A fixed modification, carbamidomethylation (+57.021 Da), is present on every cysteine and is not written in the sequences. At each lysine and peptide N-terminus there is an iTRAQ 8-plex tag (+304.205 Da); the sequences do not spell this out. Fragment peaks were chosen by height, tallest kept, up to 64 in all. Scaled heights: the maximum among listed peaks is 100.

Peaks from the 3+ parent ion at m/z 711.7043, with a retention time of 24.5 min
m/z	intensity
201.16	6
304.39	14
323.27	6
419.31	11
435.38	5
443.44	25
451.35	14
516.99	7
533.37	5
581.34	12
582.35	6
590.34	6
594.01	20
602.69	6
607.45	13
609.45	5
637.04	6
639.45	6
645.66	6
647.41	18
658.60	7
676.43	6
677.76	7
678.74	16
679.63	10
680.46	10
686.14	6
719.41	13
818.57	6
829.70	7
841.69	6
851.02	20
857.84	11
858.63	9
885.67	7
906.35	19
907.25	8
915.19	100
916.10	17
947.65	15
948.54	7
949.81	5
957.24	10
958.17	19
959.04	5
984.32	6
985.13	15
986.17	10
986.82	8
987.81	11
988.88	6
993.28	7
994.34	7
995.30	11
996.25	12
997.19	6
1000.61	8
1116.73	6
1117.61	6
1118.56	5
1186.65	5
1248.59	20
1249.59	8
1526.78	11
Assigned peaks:
m/z 451.35: y1
m/z 607.45: y2
m/z 304.39: y2^2
m/z 885.67: y4
m/z 443.44: y4^2
m/z 1000.61: y5
m/z 1186.65: y7
m/z 594.01: y7^2
m/z 658.60: y8^2
m/z 829.70: y12^2
m/z 857.84: y13^2
m/z 419.31: b1
m/z 533.37: b3
m/z 590.34: b4
m/z 719.41: b5
m/z 818.57: b6
m/z 947.65: b7
m/z 1248.59: b10
m/z 1526.78: b12
m/z 948.54: b7 M+1
m/z 1249.59: b10 M+1
Possible identities:
* NGGGEVESVDYDRK: 99%
PTMs: only the fixed ones
Elemental formula: C76[13C]14H145N25[15N]2O32
Precursor mass error: -2.3 ppm
Explained intensity: 33%
Bond coverage: 11 of 13
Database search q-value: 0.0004
Observed mass: 2132.091 Da
Stretches of unproven order: S8-V9, Y11-D12

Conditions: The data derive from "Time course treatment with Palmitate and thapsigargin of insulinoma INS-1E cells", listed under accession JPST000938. Sample organism: Rattus rattus. Sample conditions: material: INS-1E insulinoma cells; strain: INS-1E. Protease used: trypsin. Which instrument and fragmentation? LTQ Orbitrap Velos and CID. Expect fragment mass errors of up to 0.5 m/z.